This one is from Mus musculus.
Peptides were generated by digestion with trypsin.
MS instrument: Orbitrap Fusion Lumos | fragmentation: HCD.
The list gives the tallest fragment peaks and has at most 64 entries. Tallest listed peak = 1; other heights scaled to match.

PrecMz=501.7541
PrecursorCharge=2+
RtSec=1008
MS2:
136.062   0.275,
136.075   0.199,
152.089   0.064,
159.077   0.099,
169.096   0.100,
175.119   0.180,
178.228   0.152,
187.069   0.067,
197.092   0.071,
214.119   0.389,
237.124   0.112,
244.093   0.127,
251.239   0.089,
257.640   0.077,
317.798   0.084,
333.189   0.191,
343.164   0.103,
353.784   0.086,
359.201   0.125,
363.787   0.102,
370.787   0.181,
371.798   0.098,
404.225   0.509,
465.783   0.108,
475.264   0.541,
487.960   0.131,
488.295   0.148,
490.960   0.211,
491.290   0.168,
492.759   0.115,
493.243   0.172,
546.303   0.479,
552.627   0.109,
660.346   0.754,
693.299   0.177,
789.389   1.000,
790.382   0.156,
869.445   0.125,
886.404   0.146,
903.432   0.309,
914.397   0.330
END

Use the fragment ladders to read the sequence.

The precursor, m/z 501.7541 with charge state 2+, has neutral mass 1001.494 Da.

The y ladder begins at 19.018 (water plus a proton) and is read from the C-terminus:
y1 175.119: +156.101 = R
y3 333.189: +158.070 = possibly A + S, or G + T (order not shown)
y4 404.225: +71.036 = A
y5 475.264: +71.039 = A
y6 546.303: +71.039 = A
y7 660.346: +114.043 = N
y8 789.389: +129.043 = E
y9 903.432: +114.043 = N
End of the y ladder to MH+: 99.07 = V

From a start of one proton (1.007), the b ions read from the N-terminal end:
b2 214.119: +213.112 = possibly G + R, or N + V (order not shown)
b3 343.164: +129.045 = E

That gives VNENAAA[158.070 Da]R; these steps do not settle the rest.

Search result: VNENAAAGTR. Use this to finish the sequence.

GT accounts for the 158.070 gap (calc. 158.069).
Whole peptide: calculated 1001.489 Da, measured 1001.494.

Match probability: 99%
Annotation: y1 (175.119), y3 (333.189), y4 (404.225), y5 (475.264), y6 (546.303), y7 (660.346), y8 (789.389), y9 (903.432), b2 (214.119), b3 (343.164), y9-NH3 (886.404), b2-NH3 (197.092), parent-NH3++ (493.243), int GT (159.077), int NE (244.093)